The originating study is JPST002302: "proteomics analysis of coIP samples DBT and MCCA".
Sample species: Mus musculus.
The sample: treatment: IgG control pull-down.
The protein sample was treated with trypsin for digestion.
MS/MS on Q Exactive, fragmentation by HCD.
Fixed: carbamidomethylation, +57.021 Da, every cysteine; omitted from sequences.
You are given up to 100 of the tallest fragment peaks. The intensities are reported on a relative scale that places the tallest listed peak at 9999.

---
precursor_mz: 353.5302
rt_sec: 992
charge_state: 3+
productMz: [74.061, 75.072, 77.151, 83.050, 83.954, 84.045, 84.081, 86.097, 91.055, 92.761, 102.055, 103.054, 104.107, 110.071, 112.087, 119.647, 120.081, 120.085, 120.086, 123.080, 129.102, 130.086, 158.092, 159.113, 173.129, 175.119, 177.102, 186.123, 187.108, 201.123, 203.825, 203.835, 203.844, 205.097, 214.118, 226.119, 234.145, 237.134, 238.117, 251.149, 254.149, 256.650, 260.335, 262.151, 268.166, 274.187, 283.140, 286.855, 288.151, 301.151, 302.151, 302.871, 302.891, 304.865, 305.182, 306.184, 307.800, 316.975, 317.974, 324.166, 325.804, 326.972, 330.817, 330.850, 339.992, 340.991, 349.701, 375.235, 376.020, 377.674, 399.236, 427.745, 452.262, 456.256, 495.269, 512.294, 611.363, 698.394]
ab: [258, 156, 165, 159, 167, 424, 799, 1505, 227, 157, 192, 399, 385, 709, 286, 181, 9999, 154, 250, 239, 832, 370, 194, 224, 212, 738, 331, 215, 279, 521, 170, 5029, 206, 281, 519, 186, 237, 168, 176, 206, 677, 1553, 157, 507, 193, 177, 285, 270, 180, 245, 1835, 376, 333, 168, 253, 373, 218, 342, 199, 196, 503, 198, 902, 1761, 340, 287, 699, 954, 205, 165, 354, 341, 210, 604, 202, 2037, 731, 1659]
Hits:
1) FGGVSVHLSR, 99%
Calculated monoisotopic mass: 1057.5669 Da
Precursor error: +1.8 ppm
Intensity explained: 55%
Backbone bonds with an ion: 9 of 9
Protein match: Nucleoside diphosphate-linked moiety X motif 6 (Nudt6, Q8CH40)
Residues: 50-59
Protein's organism: Mus musculus
Peak annotations:
- 86.097: Imm-L/I
- 110.071: Imm-H
- 112.087: Imm-R-NH3
- 120.081: Imm-F
- 158.092: y1-NH3
- 159.113: internal VS-CO
- 173.129: internal LS-CO
- 175.119: y1
- 177.102: a2
- 187.108: internal VS
- 201.123: internal LS
- 205.097: b2
- 214.118: internal GGV
- 237.134: internal VH
- 251.149: internal HL
- 256.650: y4++
- 262.151: y2
- 301.151: internal GGVS
- 306.184: y5++
- 324.166: internal SVH
- 349.701: y6++
- 375.235: y3
- 399.236: y7++
- 427.745: y8++
- 456.256: y9++
- 495.269: y4-NH3
- 512.294: y4
- 611.363: y5
- 698.394: y6